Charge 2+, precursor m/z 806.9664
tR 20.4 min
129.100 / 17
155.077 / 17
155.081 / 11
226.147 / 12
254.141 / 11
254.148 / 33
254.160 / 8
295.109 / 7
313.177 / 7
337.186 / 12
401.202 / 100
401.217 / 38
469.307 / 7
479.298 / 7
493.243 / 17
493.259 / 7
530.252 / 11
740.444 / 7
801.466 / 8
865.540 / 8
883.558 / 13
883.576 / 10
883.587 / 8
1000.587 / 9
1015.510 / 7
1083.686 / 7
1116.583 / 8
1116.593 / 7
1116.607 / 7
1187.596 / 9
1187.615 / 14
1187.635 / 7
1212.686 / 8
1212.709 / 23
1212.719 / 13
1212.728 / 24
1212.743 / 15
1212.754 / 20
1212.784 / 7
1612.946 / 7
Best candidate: IVKQITSISIEPGVE, very likely, 90%
Modifications: none | Formula: C72H125N17O24 | Calculated monoisotopic mass: 1611.9083 Da | Mass error: +6.1 ppm | Intensity explained: 34% | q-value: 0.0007 | Source protein: Small ribosomal subunit protein uS10 (RPS20, P60866) | Measured neutral mass: 1611.918 Da
Fragment assignments:
m/z 254.148: PGV internal
m/z 401.202: y4+
m/z 469.307: b4+
m/z 530.252: y5+
m/z 865.540: b8-H2O+
m/z 883.558: b8+
m/z 1083.686: b10+
m/z 1212.719: b11+

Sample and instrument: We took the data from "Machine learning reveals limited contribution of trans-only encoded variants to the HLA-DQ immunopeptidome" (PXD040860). This one is from Homo sapiens. Enzyme: none (no digestion step). The experiment used TripleTOF 5600 as its mass spectrometer.